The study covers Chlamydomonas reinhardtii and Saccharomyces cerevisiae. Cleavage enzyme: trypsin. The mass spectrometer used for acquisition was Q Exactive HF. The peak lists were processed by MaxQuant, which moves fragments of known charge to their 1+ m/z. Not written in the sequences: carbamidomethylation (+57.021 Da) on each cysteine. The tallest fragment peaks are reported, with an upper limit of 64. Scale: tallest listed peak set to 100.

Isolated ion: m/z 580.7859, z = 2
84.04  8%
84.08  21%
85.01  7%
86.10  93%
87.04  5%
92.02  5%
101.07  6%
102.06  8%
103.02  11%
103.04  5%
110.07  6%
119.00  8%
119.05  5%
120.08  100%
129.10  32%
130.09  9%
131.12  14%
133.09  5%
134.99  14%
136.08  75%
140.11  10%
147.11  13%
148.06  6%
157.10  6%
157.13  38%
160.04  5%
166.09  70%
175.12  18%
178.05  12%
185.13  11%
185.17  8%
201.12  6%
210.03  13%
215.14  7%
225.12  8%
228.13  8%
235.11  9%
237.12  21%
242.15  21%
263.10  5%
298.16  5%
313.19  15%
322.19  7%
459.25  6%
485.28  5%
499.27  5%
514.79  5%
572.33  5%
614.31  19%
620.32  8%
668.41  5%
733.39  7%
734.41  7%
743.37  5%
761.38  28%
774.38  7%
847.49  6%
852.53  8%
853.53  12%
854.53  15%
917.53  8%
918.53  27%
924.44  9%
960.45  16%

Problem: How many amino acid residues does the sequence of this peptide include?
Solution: The peptide is 9 residues long.

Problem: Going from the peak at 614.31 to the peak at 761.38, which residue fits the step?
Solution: With a residue mass of 147.07, phenylalanine (F) matches the gap of 147.07.

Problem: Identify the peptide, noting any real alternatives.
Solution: KEVEQFYAF
Posterior probability: 98%
Could also be: none

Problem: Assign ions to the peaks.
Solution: 166.09: y1 +F; 237.12: y2 +A; 614.31: b5; 761.38: b6 +F; 924.44: b7 +Y; 743.37: b6-H2O; 84.04: immonium E-H2O; 84.08: immonium K-NH3; 101.07: immonium Q; 102.06: immonium E; 120.08: immonium F; 136.08: immonium Y

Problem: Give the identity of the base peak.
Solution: m/z: 120.08 | Ion: immonium F | Description: the immonium ion of phenylalanine

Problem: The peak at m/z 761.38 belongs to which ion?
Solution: The peak at m/z 761.38 is the ion b6, which here means the first 6 residues (KEVEQF), charge 1+.

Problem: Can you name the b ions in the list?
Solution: b5, b6 and b7.

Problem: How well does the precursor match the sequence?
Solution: Theoretical m/z 580.7848; mass error +2.0 ppm.